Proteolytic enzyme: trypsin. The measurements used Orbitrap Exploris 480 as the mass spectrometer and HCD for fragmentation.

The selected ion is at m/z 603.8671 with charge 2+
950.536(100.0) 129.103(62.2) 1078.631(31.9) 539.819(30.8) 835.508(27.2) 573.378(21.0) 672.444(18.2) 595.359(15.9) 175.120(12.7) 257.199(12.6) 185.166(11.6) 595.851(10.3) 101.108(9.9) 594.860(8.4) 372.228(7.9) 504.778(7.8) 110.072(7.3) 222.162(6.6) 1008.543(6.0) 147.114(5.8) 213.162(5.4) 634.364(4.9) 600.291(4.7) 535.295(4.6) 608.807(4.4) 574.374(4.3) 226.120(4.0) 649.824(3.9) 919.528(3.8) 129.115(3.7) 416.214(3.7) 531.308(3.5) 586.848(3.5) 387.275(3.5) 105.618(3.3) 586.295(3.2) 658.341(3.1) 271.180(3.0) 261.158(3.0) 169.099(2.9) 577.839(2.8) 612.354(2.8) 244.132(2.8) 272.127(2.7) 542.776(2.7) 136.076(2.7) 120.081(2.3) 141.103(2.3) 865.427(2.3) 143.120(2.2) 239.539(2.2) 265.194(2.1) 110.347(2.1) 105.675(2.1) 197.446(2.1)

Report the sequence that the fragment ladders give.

The neutral mass is 1205.720 Da for the 2+ precursor at m/z 603.8671.

In the y series, reading runs from the C-terminus and begins at water plus a proton (19.018):
y1 175.120: +156.102 = R
y3 387.275: +212.155 = a gap, perhaps L/I + V
y5 573.378: +186.103 = a gap, perhaps S + V
y6 672.444: +99.066 = V
y7 835.508: +163.064 = Y
y8 950.536: +115.028 = D
y9 1078.631: +128.095 = K
From: last y ion; to: whole peptide (MH+); difference: 128.10 = K

b series (read from the N-terminus; start 1.007, a proton):
b2 257.199: +256.192 = tentatively K + K
b3 372.228: +115.029 = D
b4 535.295: +163.067 = Y
b5 634.364: +99.069 = V
b? 919.528: +285.164 = a gap, perhaps V + W
(MH+ - H2O) less the final b ion: 269.19 = a gap, perhaps L/I + R

Given the precursor mass, the b ion at 919.528 and the y ion at 387.275 break bonds that are 99.07 apart: V
Given the precursor mass, the b ion at 919.528 and the y ion at 175.120 break bonds that are 113.09 apart: L/I

So far the sequence reads KKDYV<186.103>VLR, with masses in place of the unread parts. Read L as L or I.

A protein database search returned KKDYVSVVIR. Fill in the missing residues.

Gap 186.103 -> SV (186.100)
Peptide mass: 1205.713 Da (calculated).

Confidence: 0.99
Ions assigned: y1 (175.120), y3 (387.275), y5 (573.378), y6 (672.444), y7 (835.508), y8 (950.536), y9 (1078.631), y9^2 (539.819), b2 (257.199), b3 (372.228), b4 (535.295), b5 (634.364), b8 (919.528), y2-NH3 (271.180), y9-NH3^2 (531.308), a1 (101.108), p-H2O^2 (594.860), p-NH3^2 (595.359), int(VI-CO) (185.166), int(VI) (213.162), int(KD) (244.132), imm R (129.115), imm Y (136.076)